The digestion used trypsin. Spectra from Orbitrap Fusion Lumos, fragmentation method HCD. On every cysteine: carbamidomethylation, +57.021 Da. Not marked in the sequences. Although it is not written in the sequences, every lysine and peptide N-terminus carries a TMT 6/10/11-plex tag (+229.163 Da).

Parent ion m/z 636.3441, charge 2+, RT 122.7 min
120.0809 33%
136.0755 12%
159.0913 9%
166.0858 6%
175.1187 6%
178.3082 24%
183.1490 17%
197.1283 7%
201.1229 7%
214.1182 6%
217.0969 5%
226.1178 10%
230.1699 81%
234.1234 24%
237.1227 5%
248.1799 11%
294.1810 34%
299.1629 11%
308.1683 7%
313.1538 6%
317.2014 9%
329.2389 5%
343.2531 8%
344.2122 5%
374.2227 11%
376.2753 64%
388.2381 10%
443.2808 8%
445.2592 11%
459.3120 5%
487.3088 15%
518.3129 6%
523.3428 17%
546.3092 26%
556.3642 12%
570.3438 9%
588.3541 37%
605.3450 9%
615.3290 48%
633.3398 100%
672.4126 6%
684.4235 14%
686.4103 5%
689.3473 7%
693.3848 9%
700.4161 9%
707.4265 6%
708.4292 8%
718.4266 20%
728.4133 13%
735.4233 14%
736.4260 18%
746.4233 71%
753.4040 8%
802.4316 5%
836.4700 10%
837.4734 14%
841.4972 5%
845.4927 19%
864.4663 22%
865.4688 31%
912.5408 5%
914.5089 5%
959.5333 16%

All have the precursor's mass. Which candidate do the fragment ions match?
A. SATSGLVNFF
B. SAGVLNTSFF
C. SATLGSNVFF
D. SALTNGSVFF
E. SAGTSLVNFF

E, sequence SAGTSLVNFF. The b and y ion matches total 8 for A, 6 for B, 6 for C, 5 for D and 10 for E.

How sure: 99%
Annotated peaks: y1 (166.0858), y2 (313.1538), b1 (317.2014), b2 (388.2381), b3 (445.2592), b4 (546.3092), b5 (633.3398), b6 (746.4233), b7 (845.4927), b8 (959.5333), b5-H2O (615.3290), b6-H2O (728.4133), a4 (518.3129), a5 (605.3450), a6 (718.4266), imm(F) (120.0809), tag ion (230.1699)